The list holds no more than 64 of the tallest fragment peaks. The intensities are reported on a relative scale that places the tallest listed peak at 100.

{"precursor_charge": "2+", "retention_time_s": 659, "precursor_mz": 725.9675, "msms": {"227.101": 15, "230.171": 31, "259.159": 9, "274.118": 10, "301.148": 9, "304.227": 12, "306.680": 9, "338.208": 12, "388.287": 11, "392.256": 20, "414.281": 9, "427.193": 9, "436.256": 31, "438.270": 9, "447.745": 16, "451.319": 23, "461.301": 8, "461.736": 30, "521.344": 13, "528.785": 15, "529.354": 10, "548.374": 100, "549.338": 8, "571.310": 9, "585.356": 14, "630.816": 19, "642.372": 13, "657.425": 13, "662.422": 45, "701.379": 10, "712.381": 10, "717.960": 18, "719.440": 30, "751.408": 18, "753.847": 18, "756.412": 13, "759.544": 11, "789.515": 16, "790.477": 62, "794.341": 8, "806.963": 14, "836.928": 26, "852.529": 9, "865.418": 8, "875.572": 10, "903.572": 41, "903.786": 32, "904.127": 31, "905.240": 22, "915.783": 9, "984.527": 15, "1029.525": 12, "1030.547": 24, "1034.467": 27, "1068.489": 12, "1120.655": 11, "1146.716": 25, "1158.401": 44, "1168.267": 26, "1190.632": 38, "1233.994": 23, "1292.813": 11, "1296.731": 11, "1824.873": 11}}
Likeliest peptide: [+304.2071]-MLLGALPK[+304.2071], probability 0.99
PTMs: a TMTpro tag on the N-terminus and a TMTpro tag on K8
Molecular formula: C55[13C]14H121N11[15N]4O15S
Precursor mass error: -2.3 ppm
Explained intensity: 31%
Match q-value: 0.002
Observed mass: 1449.920 Da
Assignments: 548.374 y2 | 790.477 b5 | 662.422 b3 | 903.572 b6 | 436.256 b1 | 719.440 b4 | 451.319 y1 | 789.515 y5 | 521.344 a2 | 875.572 a6 | 549.338 b2

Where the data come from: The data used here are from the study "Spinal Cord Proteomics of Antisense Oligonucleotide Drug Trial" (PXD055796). The biological material was derived from Homo sapiens. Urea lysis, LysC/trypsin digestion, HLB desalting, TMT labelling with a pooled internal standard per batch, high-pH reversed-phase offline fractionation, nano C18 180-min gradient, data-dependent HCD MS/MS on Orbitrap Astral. Sample conditions: run type: fraction series; material: spinal cord tissue; extract: high-pH reversed-phase peptide fraction; fraction: 49. For digestion, trypsin was used. The measurements used Orbitrap Astral as the mass spectrometer and HCD for fragmentation.